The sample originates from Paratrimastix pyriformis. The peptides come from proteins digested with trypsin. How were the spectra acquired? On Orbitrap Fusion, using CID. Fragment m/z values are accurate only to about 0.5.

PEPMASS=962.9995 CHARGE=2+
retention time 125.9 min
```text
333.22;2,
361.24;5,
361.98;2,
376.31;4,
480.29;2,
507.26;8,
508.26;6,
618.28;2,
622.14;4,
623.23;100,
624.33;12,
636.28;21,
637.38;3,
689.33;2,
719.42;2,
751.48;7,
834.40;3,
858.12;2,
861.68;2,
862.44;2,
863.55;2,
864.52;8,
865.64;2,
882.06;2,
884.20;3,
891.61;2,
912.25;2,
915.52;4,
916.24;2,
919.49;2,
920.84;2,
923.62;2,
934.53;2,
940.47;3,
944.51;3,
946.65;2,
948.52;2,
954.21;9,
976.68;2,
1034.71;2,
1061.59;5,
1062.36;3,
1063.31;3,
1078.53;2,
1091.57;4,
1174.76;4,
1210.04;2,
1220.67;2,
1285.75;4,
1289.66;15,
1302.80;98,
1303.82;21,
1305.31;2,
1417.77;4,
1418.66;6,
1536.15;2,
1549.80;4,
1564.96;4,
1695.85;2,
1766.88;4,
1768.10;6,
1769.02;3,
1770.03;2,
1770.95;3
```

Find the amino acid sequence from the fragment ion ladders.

Precursor: m/z 962.9995; charge: 2+; neutral mass: 1923.984 Da.

The y series is read from the C-terminus and starts from water plus a proton (19.018):
y1 376.31: +357.29 = K(+229.16)
y2 507.26: +130.95 = M
y3 636.28: +129.02 = E
y4 751.48: +115.20 = D
y5 864.52: +113.04 = L/I
y7 1034.71: +170.19 = a mass that would fit A + V, or G + L/I
y8 1091.57: +56.86 = G
y10 1302.80: +211.23 = a mass that would fit N + P
y11 1417.77: +114.97 = D
y12 1564.96: +147.19 = F
MH+ - last y ion: 360.03 = M with the terminal +229.16

b-ion series, N-terminus onward, starting at 1.007 (a proton):
b1 361.24: +360.23 = M with the terminal +229.16
b3 623.23: +261.99 = a mass that would fit D + F, or D + M(+15.99), or M + M, or V + Y
b5 834.40: +211.17 = a mass that would fit N + P
b6 891.61: +57.21 = G
b8 1061.59: +169.98 = a mass that would fit A + V, or G + L/I
b9 1174.76: +113.17 = L/I
b10 1289.66: +114.90 = D
b11 1418.66: +129.00 = E
b12 1549.80: +131.14 = M
Last b -> MH+ - H2O (whole peptide): 357.18 = K(+229.16)

These steps get as far as (tmt)-MFD<gap 211.17>G<gap 169.98>LDEMK(tmt), leaving the gaps open. L = Leu or Ile.

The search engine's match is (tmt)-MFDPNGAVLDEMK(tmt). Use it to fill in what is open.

Gap 211.17 -> PN (211.096)
Gap 169.98 -> AV (170.106)
Whole peptide: calculated 1923.984 Da, measured 1923.984.

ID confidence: 0.99
Ions assigned: {"333.22": "a_1", "361.24": "b_1", "376.31": "y_1", "480.29": "a_2", "507.26": "y_2", "618.28": "y_3-H2O", "623.23": "b_3", "624.33": "b_3 M+1", "636.28": "y_3", "637.38": "y_3 M+1", "751.48": "y_4", "834.40": "b_5", "863.55": "a_6", "864.52": "y_5", "865.64": "y_5 M+1", "891.61": "b_6", "944.51": "b_7-H2O", "954.21": "precursor-H2O++", "1034.71": "y_7", "1061.59": "b_8", "1091.57": "y_8", "1174.76": "b_9", "1285.75": "y_10-NH3", "1289.66": "b_10", "1302.80": "y_10", "1303.82": "y_10 M+1", "1417.77": "y_11", "1418.66": "b_11", "1549.80": "b_12", "1564.96": "y_12"}